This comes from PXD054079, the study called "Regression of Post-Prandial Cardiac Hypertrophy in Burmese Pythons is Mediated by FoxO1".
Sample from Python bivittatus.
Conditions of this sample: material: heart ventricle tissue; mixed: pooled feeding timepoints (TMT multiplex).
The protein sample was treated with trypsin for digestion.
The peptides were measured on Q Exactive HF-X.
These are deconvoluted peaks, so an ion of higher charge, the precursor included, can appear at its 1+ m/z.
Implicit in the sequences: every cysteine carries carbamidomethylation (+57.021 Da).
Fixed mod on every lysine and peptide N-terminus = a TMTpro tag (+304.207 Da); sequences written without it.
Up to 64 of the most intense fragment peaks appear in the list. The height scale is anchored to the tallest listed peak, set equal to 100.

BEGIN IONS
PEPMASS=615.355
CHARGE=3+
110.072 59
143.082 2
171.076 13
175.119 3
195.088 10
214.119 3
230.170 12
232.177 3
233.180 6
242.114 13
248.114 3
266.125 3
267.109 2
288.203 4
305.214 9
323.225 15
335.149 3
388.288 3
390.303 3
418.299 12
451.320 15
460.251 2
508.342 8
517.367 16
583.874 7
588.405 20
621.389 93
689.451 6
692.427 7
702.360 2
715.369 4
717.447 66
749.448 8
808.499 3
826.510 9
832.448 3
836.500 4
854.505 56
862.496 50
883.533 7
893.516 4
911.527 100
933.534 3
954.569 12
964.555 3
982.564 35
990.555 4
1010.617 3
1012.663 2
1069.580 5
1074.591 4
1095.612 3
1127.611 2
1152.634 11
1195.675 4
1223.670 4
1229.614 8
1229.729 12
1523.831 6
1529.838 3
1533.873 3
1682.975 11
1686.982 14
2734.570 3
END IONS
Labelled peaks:
  451.32 y1 +K
  508.34 y2 +G
  621.39 y3 +P(+15.99)
  692.43 y4 +A
  749.45 y5 +G
  862.50 y6 +P(+15.99)
  933.53 y7 +A
  990.56 y8 +G
  1127.61 y9 +H
  418.30 b1 +L
  517.37 b2 +V
  588.41 b3 +A
  717.45 b4 +E
  854.51 b5 +H
  911.53 b6 +G
  982.56 b7 +A
  1095.61 b8 +P(+15.99)
  1152.63 b9 +G
  1223.67 b10 +A
  836.50 b5-H2O
  893.52 b6-H2O
  964.56 b7-H2O
  390.30 a1
  689.45 a4
  826.51 a5
  883.53 a6
  954.57 a7
  1195.68 a10
  143.08 int P(+15.99)G-CO
  171.08 int P(+15.99)G
  195.09 int HG
  242.11 int GAP(+15.99)
  266.13 int HGA
  267.11 int EH
  110.07 Imm-H
  305.21 intact tag
Possible peptides:
* LVAEHGAP(+15.99)GAP(+15.99)GK (90%)
Modifications: oxidation on P8 and oxidation on P11
Calculated mass: 1843.0449 Da
Explained intensity: 82%
Cleavages seen: 12 of 12
Protein: Collagen alpha-2(IV) chain (LOC103053883, A0A9F2WHF2)
Taxon: Python bivittatus
Measured neutral mass: 1843.043 Da
Stretches of unproven order: none